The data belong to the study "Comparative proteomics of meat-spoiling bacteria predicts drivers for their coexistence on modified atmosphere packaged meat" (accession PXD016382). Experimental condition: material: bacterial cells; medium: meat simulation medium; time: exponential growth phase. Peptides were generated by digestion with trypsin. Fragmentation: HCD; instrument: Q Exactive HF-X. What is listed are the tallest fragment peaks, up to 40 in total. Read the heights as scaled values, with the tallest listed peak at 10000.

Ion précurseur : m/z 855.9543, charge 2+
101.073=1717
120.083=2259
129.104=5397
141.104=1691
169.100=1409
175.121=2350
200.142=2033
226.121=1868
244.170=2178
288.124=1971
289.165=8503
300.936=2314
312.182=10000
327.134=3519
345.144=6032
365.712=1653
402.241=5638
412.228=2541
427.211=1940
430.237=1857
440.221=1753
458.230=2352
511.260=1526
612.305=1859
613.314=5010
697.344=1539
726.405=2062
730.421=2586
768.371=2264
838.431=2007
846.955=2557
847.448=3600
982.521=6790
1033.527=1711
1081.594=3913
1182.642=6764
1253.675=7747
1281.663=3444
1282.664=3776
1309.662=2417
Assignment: ETNIATVQQISVDHR (0.99)
Modified residues: none; Molecular formula: C71H119N23O26; Monoisotopic mass: 1709.8697 Da; Precursor mass error: +14.2 ppm; Intensity explained: 55%
Ions assigned: 101.073 is Q immonium; 175.121 is y1; 312.182 is y2; 327.134 is b3-H2O; 345.144 is b3; 427.211 is y3; 430.237 is a4; 440.221 is b4-H2O; 458.230 is b4; 511.260 is b5-H2O; 612.305 is b6-H2O; 613.314 is y5; 726.405 is y6; 846.955 is precursor-H2O++; 847.448 is precursor-NH3++; 982.521 is y8; 1081.594 is y9; 1182.642 is y10; 1253.675 is y11